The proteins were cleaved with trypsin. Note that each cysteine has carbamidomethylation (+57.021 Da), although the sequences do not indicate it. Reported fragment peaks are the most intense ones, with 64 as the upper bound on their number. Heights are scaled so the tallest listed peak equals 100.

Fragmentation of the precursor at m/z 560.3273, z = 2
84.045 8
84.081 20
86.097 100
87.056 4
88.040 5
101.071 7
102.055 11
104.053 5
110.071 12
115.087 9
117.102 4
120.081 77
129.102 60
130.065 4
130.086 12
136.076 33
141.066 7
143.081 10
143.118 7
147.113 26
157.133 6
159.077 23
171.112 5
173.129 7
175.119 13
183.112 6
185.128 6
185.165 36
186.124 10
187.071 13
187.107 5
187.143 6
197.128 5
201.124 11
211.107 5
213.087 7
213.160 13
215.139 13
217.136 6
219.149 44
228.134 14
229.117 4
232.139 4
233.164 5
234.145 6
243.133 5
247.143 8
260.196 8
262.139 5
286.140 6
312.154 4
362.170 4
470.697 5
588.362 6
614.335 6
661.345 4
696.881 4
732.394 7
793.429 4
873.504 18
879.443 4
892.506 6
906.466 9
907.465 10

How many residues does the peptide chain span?
10 residues long.

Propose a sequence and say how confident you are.
FVDAVVQTIK
Chance of being right: 90%

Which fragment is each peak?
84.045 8 Imm-Q-NH3
84.081 20 Imm-K-NH3
86.097 100 Imm-L/I
87.056 4 ?
88.040 5 Imm-D
101.071 7 Imm-Q
102.055 11 ?
104.053 5 ?
110.071 12 ?
115.087 9 ?
117.102 4 ?
120.081 77 Imm-F
129.102 60 y1-H2O
130.065 4 ?
130.086 12 y1-NH3
136.076 33 ?
141.066 7 ?
143.081 10 ?
143.118 7 ?
147.113 26 y1
157.133 6 ?
159.077 23 ?
171.112 5 ?
173.129 7 ?
175.119 13 ?
183.112 6 ?
185.128 6 ?
185.165 36 ?
186.124 10 ?
187.071 13 ?
187.107 5 ?
187.143 6 ?
197.128 5 ?
201.124 11 ?
211.107 5 ?
213.087 7 ?
213.160 13 ?
215.139 13 ?
217.136 6 ?
219.149 44 a2
228.134 14 ?
229.117 4 ?
232.139 4 ?
233.164 5 ?
234.145 6 ?
243.133 5 ?
247.143 8 b2
260.196 8 y2
262.139 5 ?
286.140 6 internal-VDA
312.154 4 ?
362.170 4 b3
470.697 5 ?
588.362 6 y5
614.335 6 ?
661.345 4 ?
696.881 4 ?
732.394 7 ?
793.429 4 ?
873.504 18 y8
879.443 4 ?
892.506 6 ?
906.466 9 ?
907.465 10 ?

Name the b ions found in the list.
b2 and b3.

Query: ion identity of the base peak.
At m/z 86.097: Imm-L/I, corresponding to the immonium ion of leucine or isoleucine.

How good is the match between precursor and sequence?
m/z calculated: 560.3241. Resulting error: +5.8 ppm.